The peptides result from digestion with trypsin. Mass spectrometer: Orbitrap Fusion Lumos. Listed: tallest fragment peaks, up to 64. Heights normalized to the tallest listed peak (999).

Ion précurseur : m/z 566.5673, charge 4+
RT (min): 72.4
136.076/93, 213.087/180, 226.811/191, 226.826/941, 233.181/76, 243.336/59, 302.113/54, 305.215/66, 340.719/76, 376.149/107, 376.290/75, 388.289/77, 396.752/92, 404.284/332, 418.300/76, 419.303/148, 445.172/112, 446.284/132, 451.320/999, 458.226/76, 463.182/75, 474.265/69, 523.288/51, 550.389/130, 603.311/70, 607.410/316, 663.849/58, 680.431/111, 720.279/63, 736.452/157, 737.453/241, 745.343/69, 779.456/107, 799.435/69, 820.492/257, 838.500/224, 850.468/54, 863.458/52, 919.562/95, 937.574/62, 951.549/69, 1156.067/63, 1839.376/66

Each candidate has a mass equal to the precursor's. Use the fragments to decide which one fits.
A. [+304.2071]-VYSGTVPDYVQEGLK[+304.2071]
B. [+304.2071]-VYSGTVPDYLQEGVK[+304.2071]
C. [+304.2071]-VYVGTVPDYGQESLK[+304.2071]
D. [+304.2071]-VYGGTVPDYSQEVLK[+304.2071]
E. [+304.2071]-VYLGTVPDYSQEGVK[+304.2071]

Final answer: E, [+304.2071]-VYLGTVPDYSQEGVK[+304.2071].

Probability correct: 0.99
Marked peaks: y1 (451.320); y2 (550.389); y3 (607.410); y4 (736.452); y6 (951.549); y9²⁺ (663.849); b1 (404.284); b3 (680.431); b4 (737.453); b5 (838.500); b6 (937.574); b5-H2O (820.492); b6-H2O (919.562); a1 (376.290); internal PD (213.087); internal PDY (376.149); internal PDYS (463.182); internal PDYSQE (720.279); imm. Y (136.076); cleaved tag (305.215)